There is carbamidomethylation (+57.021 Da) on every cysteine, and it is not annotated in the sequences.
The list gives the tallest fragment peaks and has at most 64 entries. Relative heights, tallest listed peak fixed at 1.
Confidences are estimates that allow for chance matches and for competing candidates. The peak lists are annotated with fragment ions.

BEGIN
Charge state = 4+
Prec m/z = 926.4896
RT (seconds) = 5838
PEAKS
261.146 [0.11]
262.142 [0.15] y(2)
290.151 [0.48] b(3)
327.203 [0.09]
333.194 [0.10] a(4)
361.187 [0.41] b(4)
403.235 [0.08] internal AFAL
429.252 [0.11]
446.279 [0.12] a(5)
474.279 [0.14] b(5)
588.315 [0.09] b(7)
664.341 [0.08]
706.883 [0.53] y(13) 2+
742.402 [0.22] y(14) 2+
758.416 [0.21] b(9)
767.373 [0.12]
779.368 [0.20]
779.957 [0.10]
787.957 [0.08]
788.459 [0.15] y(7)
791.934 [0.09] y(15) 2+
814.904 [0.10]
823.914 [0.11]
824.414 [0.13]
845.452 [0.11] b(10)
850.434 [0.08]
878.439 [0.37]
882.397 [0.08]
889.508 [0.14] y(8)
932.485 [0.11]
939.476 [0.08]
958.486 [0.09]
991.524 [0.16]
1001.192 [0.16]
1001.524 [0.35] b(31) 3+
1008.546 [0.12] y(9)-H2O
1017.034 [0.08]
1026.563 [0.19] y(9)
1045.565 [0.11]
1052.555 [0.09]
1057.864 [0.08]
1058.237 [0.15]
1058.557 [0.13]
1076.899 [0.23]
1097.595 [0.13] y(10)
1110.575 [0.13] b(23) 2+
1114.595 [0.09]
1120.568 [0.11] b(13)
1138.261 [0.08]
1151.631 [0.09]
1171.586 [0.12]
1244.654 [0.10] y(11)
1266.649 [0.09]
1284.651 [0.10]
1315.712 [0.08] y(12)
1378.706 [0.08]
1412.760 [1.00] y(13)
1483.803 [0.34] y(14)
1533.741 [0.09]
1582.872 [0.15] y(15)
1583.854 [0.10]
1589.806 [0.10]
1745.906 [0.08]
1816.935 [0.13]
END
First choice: AAFALGGLGSGFASN[Deamidated]REELSALVAPAFAHTSQVLVDK (confidence 0.75) or AAFALGGLGSGFASNREELSALVAPAFAHTSQVLVDK via the M+1 peak (confidence 0.05) or other (confidence 0.20)
Deamidation and a 13C precursor both add about 1 Da.
Precursor neutral mass: 3701.929 Da

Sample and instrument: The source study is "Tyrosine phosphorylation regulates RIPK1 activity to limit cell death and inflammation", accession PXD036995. The material is from Homo sapiens. Sample details: strain: HEK293T; material: cells; genotype: overexpression of Flag-tagged human RIPK1; treatment: anti-Flag pull-down of Flag-RIPK1; extract: anti-Flag immunoprecipitate, in-gel tryptic digest. Protease used: trypsin. Precursors were fragmented using HCD; instrument: Orbitrap Fusion.